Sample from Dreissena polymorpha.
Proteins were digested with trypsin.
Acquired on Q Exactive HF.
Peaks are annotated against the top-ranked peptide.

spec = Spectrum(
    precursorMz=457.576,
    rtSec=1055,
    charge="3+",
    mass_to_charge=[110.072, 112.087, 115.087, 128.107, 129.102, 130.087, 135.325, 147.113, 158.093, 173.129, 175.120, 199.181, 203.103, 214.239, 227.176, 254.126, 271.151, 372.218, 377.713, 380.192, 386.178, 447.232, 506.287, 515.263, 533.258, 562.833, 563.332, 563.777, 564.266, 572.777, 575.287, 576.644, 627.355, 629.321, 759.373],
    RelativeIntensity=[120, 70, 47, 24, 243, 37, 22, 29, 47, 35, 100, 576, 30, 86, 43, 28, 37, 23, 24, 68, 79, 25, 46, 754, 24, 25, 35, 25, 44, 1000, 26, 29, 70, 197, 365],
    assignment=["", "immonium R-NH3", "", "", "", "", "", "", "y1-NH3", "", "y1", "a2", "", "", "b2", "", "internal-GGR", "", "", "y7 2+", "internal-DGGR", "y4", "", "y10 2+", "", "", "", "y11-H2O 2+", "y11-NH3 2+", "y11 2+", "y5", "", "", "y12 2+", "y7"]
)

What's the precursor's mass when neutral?
1369.706 Da, the result of (m/z minus 1.00728) times 3.

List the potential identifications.
LIDGGRPSQSQGR
Conf.: confident

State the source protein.
Uncharacterized protein (DPMN_153426, A0A9D4FJC1), residues 36 to 48; the same sequence is also encoded elsewhere (other genes: 1).

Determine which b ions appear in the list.
b2.

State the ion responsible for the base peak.
That's y11 2+ at m/z 572.777, in other words the last 11 residues (DGGRPSQSQGR), charge 2+.